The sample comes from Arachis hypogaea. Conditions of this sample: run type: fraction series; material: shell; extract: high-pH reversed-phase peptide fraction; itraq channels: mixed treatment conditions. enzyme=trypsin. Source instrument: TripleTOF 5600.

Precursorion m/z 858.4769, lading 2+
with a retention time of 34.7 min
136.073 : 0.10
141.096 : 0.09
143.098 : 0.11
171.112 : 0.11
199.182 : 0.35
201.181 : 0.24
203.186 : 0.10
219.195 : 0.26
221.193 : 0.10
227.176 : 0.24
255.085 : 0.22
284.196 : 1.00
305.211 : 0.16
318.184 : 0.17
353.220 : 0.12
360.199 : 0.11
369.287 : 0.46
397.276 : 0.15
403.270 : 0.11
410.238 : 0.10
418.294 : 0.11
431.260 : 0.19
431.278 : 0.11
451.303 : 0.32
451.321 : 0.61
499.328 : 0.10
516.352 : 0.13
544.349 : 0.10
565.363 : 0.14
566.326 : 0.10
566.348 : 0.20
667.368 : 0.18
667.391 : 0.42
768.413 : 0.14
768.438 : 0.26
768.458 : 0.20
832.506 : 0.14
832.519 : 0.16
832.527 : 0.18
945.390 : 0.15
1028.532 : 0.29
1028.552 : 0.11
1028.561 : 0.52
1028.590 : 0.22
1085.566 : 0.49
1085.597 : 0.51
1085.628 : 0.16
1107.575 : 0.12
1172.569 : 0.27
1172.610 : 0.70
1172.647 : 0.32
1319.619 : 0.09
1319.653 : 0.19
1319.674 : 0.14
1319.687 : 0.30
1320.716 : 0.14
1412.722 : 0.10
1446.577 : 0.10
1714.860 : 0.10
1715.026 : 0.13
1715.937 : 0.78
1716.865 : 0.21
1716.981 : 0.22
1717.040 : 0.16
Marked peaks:
y1 +K(itraq8) 451.321
y2 +D 566.348
y3 +T 667.391
y4 +T 768.438
y6 +PY 1028.561
y7 +G 1085.566
y8 +S 1172.610
y9 +F 1319.674
b2 +LL 227.176
b3 +G 284.196
b4 +L 397.276
b5 +F 544.349
a2 199.182
a4 369.287
a5 516.352
imm. Y 136.073
whole tag 305.211
Best match: LLGLFSGPYTTDK(itraq8)
P(correct): 0.99
Also possible: none found
Modifications: an iTRAQ 8-plex tag on K13; Formula: C73[13C]7H126N17[15N]O23; Precursor error: -3.3 ppm; Share of listed intensity explained: 41%; Cleavages seen: 10 of 12; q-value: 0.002; Measured neutral mass: 1714.939 Da; Stretches of unproven order: P8-Y9